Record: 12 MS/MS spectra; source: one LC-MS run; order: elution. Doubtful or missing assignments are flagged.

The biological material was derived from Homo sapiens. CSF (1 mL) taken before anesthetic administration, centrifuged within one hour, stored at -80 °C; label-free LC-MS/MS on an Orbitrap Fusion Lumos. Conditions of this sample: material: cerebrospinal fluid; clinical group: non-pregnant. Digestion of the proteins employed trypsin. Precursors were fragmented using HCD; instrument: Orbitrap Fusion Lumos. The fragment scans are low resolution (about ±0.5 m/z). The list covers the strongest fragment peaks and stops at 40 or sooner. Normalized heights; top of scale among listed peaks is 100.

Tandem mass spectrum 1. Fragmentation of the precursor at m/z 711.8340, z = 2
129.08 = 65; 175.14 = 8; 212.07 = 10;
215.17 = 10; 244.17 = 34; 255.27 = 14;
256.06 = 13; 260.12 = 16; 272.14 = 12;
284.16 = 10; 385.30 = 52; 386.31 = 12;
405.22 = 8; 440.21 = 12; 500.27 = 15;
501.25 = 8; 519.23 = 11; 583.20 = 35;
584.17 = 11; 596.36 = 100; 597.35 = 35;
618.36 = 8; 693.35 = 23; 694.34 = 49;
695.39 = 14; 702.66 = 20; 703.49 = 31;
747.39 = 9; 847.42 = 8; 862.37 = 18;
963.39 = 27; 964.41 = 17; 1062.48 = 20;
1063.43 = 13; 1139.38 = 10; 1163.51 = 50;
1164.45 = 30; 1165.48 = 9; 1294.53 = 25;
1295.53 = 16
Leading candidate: KMTVTDQ[Deamidated]VN[Deamidated]C[Carbamidomethyl]PK - secure
Share of listed intensity explained: 43%
Bond coverage: 9 of 11
From protein: Apolipoprotein D (APOD, P05090)
Taxon: Homo sapiens
Measured neutral mass: 1421.653 Da
Marked peaks: 244.17 is y2, 519.23 is y4, 618.36 is y5, 747.39 is y6, 862.37 is y7, 963.39 is y8, 1062.48 is y9, 1163.51 is y10, 1294.53 is y11, 260.12 is b2, 129.08 is y1-H2O, 702.66 is precursor-H2O^2, 964.41 is y8 13C, 1063.43 is y9 13C, 1164.45 is y10 13C, 1295.53 is y11 13C

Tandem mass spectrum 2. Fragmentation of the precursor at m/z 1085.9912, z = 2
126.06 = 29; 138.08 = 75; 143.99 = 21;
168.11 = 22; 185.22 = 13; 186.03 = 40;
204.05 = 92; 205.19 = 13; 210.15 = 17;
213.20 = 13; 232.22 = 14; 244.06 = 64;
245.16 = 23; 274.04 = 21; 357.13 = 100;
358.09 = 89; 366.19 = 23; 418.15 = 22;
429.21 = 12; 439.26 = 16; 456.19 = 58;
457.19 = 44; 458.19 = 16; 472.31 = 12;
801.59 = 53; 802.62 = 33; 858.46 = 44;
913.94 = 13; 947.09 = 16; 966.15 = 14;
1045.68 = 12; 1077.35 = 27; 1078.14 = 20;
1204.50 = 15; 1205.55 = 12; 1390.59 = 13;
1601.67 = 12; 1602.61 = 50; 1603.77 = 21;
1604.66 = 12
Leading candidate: DQLVIPDGQEEEQ[Deamidated]EAAGEGR - favoured or DQLVIPDGQ[Deamidated]EEEQEAAGEGR - outside chance
From protein: Golgi membrane protein 1 (GOLM1, Q8NBJ4)
Taxon: Homo sapiens
Measured neutral mass: 2169.968 Da
Marked peaks (best match): 232.22 is y2, 418.15 is y4, 1390.59 is y13, 1602.61 is y15, 801.59 is y15^2, 858.46 is y16^2, 244.06 is b2, 357.13 is b3, 456.19 is b4, 439.26 is b4-NH3, 1603.77 is y15 13C

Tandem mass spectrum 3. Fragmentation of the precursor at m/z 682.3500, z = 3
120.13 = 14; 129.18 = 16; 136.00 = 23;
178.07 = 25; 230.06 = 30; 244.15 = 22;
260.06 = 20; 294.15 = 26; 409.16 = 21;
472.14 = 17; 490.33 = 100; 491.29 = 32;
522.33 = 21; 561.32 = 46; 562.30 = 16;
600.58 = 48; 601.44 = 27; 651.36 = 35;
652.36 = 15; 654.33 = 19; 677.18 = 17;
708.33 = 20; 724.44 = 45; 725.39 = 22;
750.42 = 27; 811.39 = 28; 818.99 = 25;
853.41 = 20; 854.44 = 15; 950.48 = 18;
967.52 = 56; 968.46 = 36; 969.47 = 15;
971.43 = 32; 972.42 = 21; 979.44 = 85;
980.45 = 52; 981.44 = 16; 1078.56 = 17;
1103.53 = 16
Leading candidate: ATVHIQ[Deamidated]VNDVNEYAPVFK - secure
Share of listed intensity explained: 67%
Bond coverage: 11 of 17
From protein: Calsyntenin-1 (CLSTN1, O94985)
Taxon: Homo sapiens
Measured neutral mass: 2044.028 Da
Marked peaks: 294.15 is y2, 490.33 is y4, 561.32 is y5, 724.44 is y6, 853.41 is y7, 967.52 is y8, 818.99 is y14^2, 409.16 is b4, 522.33 is b5, 651.36 is b6, 750.42 is b7, 979.44 is b9, 1078.56 is b10, 129.18 is y1-H2O, 244.15 is a3, 120.13 is imm F, 136.00 is imm Y, 491.29 is y4 13C, 562.30 is y5 13C, 652.36 is b6 13C, 725.39 is y6 13C, 968.46 is y8 13C, 980.45 is b9 13C

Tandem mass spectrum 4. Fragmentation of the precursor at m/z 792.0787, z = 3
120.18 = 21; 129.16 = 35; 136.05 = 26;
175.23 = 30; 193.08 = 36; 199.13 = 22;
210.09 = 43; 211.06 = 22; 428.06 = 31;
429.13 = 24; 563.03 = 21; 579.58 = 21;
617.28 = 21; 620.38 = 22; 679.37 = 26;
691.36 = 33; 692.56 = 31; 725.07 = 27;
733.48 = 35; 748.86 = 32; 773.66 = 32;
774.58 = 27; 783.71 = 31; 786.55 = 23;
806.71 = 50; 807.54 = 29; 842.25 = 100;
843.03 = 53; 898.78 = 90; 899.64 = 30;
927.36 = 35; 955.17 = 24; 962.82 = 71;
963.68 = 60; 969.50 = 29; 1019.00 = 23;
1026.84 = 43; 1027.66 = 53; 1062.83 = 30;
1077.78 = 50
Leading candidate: GYTQQ[Deamidated]LAFRQPSSAFAAFVKR - uncertain or GYTQ[Deamidated]QLAFRQPSSAFAAFVKR - outside chance or GYTQQLAFRQ[Deamidated]PSSAFAAFVKR - outside chance
From protein: Complement C3 (C3, P01024)
Taxon: Homo sapiens
Measured neutral mass: 2373.214 Da
Marked peaks (best match): 175.23 is y1, 620.38 is y5, 691.36 is y6, 806.71 is y14^2, 842.25 is y15^2, 898.78 is y16^2, 1077.78 is y19^2, 579.58 is b5, 193.08 is a2, 786.55 is precursor-H2O^3, 120.18 is imm F, 136.05 is imm Y

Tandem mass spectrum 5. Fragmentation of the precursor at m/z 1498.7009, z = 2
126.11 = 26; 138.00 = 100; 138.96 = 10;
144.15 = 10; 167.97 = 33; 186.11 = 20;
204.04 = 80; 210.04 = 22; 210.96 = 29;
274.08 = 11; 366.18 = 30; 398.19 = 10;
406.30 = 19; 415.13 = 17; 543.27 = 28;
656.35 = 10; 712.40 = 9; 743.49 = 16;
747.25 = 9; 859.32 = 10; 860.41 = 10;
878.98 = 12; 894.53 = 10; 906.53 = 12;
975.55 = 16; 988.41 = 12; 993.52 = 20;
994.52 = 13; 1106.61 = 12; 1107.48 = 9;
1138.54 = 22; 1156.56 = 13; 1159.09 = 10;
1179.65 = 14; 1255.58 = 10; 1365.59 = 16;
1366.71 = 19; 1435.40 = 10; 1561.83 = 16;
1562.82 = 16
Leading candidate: NGNELSDFQTNVDPVGESVSYSIHSTAK selected as M+1 - probable
Share of listed intensity explained: 38%
Bond coverage: 11 of 27
From protein: Tyrosine-protein phosphatase non-receptor type substrate 1 (SIRPA, P78324)
Taxon: Homo sapiens
Measured neutral mass: 2995.387 Da (M+1 peak)
Marked peaks: 406.30 is y4, 543.27 is y5, 656.35 is y6, 743.49 is y7, 906.53 is y8, 993.52 is y9, 1179.65 is y11, 1365.59 is y13, 1561.83 is y15, 415.13 is b4, 1106.61 is b10, 975.55 is y9-H2O, 398.19 is b4-NH3, 712.40 is b7-H2O, 859.32 is b8-H2O, 860.41 is b8-NH3, 988.41 is b9-NH3, 144.15 is a2, 994.52 is y9 13C, 1107.48 is b10 13C, 1562.82 is y15 13C

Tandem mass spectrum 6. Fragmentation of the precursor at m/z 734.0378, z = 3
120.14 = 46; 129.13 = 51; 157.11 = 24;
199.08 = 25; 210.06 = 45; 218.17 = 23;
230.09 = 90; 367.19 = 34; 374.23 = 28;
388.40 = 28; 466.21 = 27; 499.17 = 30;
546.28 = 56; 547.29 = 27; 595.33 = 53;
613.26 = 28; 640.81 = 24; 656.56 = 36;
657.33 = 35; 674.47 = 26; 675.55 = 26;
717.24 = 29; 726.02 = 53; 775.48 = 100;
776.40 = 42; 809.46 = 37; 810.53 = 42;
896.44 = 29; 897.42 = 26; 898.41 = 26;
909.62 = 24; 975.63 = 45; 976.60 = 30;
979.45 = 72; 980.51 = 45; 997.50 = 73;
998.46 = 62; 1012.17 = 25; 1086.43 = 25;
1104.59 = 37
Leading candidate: VPVAVQ[Deamidated]GEDTVQ[Deamidated]SLTQGDGVAK - probable or VPVAVQ[Deamidated]GEDTVQSLTQ[Deamidated]GDGVAK - outside chance
Share of listed intensity explained: 54%
Bond coverage: 12 of 21
From protein: Complement C3 (C3, P01024)
Taxon: Homo sapiens
Measured neutral mass: 2199.092 Da
Marked peaks (best match): 218.17 is y2, 374.23 is y4, 546.28 is y6, 674.47 is y7, 775.48 is y8, 388.40 is y8^2, 975.63 is y10, 1104.59 is y11, 367.19 is b4, 466.21 is b5, 595.33 is b6, 896.44 is b9, 997.50 is b10, 613.26 is b12^2, 129.13 is y1-H2O, 979.45 is b10-H2O, 547.29 is y6 13C, 776.40 is y8 13C, 976.60 is y10 13C, 980.51 is b10-H2O 13C

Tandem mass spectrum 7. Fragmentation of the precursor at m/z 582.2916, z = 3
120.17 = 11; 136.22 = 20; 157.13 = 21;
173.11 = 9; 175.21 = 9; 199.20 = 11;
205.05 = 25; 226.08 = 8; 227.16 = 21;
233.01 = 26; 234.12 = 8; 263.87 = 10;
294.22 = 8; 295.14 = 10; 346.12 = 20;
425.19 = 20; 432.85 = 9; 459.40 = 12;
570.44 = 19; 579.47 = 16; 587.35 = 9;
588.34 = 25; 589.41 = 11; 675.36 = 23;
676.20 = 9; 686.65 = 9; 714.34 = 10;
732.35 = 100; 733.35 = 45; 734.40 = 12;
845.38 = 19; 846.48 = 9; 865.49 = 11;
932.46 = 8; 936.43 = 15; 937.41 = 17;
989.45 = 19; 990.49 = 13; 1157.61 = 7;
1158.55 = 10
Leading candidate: TMLLQ[Deamidated]PAGSLGSYSYR - probable
Share of listed intensity explained: 69%
Bond coverage: 10 of 15
From protein: Prostaglandin-H2 D-isomerase (PTGDS, P41222)
Taxon: Homo sapiens
Measured neutral mass: 1743.853 Da
Marked peaks: 175.21 is y1, 425.19 is y3, 675.36 is y5, 732.35 is y6, 845.38 is y7, 932.46 is y8, 989.45 is y9, 233.01 is b2, 346.12 is b3, 459.40 is b4, 157.13 is y1-H2O, 714.34 is y6-H2O, 205.05 is a2, 570.44 is b12-H2O^2 or y11-H2O^2, 579.47 is y11^2 or b12^2, 588.34 is b5 or y4, 136.22 is imm Y, 676.20 is y5 13C, 733.35 is y6 13C, 846.48 is y7 13C, 990.49 is y9 13C

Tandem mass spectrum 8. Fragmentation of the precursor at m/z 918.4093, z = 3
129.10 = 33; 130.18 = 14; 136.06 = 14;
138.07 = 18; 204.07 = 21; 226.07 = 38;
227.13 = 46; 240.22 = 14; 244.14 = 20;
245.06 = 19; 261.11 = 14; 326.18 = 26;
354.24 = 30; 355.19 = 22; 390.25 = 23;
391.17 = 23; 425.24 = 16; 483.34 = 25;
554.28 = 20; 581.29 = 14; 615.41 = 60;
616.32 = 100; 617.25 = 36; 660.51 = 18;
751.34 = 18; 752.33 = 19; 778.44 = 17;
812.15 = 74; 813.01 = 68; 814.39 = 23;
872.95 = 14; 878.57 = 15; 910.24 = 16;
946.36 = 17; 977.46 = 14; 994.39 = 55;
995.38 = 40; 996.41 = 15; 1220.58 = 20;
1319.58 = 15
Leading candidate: DTNKYEGWPEVVEMEGC[Carbamidomethyl]IPQ[Deamidated]KQD - favoured or DTNKYEGWPEVVEMEGC[Carbamidomethyl]IPQKQ[Deamidated]D - outside chance
Measured neutral mass: 2752.206 Da
Marked peaks (best match): 390.25 is y3, 616.32 is y5, 946.36 is y8, 751.34 is b6, 994.39 is b8, 1220.58 is b10, 660.51 is b11^2, 244.14 is y2-H2O, 977.46 is b8-NH3, 1319.58 is b11 or y22^2, 136.06 is imm Y, 617.25 is y5 13C, 995.38 is b8 13C

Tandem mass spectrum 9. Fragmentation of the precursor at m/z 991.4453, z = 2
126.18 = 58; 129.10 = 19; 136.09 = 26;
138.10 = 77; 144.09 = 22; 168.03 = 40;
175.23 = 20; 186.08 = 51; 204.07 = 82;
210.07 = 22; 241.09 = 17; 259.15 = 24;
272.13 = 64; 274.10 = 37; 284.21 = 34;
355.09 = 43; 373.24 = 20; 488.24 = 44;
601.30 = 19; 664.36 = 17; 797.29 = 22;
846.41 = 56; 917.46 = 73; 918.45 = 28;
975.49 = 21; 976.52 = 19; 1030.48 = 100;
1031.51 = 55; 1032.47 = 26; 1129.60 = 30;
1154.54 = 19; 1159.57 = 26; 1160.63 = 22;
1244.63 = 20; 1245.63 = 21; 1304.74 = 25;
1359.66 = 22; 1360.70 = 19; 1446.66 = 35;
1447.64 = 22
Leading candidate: EQ[Deamidated]NYSDDVLANMISEPR - probable or EQN[Deamidated]YSDDVLANMISEPR - outside chance
Share of listed intensity explained: 53%
Bond coverage: 13 of 16
From protein: Amyloid-beta precursor protein (APP, P05067)
Taxon: Homo sapiens
Measured neutral mass: 1980.876 Da
Marked peaks (best match): 175.23 is y1, 272.13 is y2, 488.24 is y4, 601.30 is y5, 846.41 is y7, 917.46 is y8, 1030.48 is y9, 1129.60 is y10, 1244.63 is y11, 1359.66 is y12, 1446.66 is y13, 259.15 is b2, 373.24 is b3, 241.09 is b2-H2O, 355.09 is b3-H2O, 136.09 is imm Y, 918.45 is y8 13C, 1031.51 is y9 13C, 1360.70 is y12 13C, 1447.64 is y13 13C

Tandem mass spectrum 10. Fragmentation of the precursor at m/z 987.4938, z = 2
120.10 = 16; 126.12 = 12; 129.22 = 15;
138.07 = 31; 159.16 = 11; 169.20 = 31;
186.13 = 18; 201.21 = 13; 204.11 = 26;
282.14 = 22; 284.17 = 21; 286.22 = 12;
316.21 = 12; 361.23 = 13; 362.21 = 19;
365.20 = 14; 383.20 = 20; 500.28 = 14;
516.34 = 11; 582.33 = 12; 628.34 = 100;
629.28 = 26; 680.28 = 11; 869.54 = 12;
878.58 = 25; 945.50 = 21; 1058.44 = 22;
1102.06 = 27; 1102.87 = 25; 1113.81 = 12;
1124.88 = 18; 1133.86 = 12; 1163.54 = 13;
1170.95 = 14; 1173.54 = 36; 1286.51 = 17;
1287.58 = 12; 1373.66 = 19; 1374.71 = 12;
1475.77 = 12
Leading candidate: AFPALTSLDLSDN[Deamidated]PGLGER - probable
Share of listed intensity explained: 48%
Bond coverage: 10 of 18
From protein: Monocyte differentiation antigen CD14 (CD14, P08571)
Taxon: Homo sapiens
Measured neutral mass: 1972.973 Da
Marked peaks: 361.23 is y3, 628.34 is y6, 945.50 is y9, 1058.44 is y10, 1173.54 is y11, 1286.51 is y12, 1373.66 is y13, 878.58 is y17^2, 316.21 is b3, 500.28 is b5, 286.22 is y2-H2O, 869.54 is y17-H2O^2, 201.21 is b2-H2O, 120.10 is imm F, 629.28 is y6 13C, 1287.58 is y12 13C, 1374.71 is y13 13C

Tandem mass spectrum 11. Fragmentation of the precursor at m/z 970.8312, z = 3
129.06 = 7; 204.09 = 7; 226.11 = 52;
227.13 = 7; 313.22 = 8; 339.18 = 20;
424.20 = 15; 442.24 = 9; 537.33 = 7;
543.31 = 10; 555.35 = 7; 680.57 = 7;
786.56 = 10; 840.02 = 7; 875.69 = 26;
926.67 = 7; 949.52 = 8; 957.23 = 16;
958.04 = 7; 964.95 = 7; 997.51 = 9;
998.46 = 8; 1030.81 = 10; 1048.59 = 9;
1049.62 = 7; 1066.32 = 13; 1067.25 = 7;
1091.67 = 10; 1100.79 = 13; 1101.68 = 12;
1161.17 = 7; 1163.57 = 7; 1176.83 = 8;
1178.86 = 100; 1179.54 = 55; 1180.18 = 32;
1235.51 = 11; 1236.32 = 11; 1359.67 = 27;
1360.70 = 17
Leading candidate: Q[Deamidated]SPQLPQAFYPVGHPVDVSFGDLLAAR - uncertain or QSPQ[Deamidated]LPQAFYPVGHPVDVSFGDLLAAR - uncertain
From protein: Peptidyl-glycine alpha-amidating monooxygenase (PAM, P19021)
Taxon: Homo sapiens
Measured neutral mass: 2909.472 Da
Marked peaks (best match): 543.31 is y5, 949.52 is y9, 1048.59 is y10, 1163.57 is y11, 680.57 is y13^2, 875.69 is y17^2, 957.23 is y18^2, 1030.81 is y19^2, 1066.32 is y20^2, 1178.86 is y22^2, 1235.51 is y23^2, 442.24 is b4, 555.35 is b5, 424.20 is b4-H2O, 537.33 is b5-H2O, 1359.67 is y13 or b26-H2O^2, 964.95 is precursor-H2O^3, 1049.62 is y10 13C

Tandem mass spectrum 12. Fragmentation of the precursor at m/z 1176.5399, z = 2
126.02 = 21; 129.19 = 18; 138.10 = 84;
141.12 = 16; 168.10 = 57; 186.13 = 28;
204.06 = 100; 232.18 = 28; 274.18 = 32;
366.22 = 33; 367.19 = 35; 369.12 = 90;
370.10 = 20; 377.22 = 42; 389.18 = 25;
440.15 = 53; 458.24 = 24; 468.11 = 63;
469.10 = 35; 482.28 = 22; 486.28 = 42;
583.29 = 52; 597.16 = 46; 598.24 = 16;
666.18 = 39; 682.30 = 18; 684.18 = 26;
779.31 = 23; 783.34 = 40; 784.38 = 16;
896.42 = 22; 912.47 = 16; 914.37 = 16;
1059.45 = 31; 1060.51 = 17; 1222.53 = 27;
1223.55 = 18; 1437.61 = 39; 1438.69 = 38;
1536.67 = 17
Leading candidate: EPC[Carbamidomethyl]VESLVSQYFQ[Deamidated]TVTDYGK selected as M+1 - probable
Share of listed intensity explained: 65%
Bond coverage: 12 of 19
From protein: Apolipoprotein A-II (APOA2, P02652)
Taxon: Homo sapiens
Measured neutral mass: 2351.065 Da (M+1 peak)
Marked peaks: 204.06 is y2, 367.19 is y3, 482.28 is y4, 583.29 is y5, 682.30 is y6, 783.34 is y7, 912.47 is y8, 1059.45 is y9, 1222.53 is y10, 1437.61 is y12, 1536.67 is y13, 486.28 is b4, 914.37 is b8, 129.19 is y1-H2O, 186.13 is y2-H2O, 369.12 is b3-H2O, 468.11 is b4-H2O, 597.16 is b5-H2O, 684.18 is b6-H2O, 896.42 is b8-H2O, 458.24 is a4, 370.10 is b3-H2O 13C, 598.24 is b5-H2O 13C, 784.38 is y7 13C, 1060.51 is y9 13C, 1223.55 is y10 13C, 1438.69 is y12 13C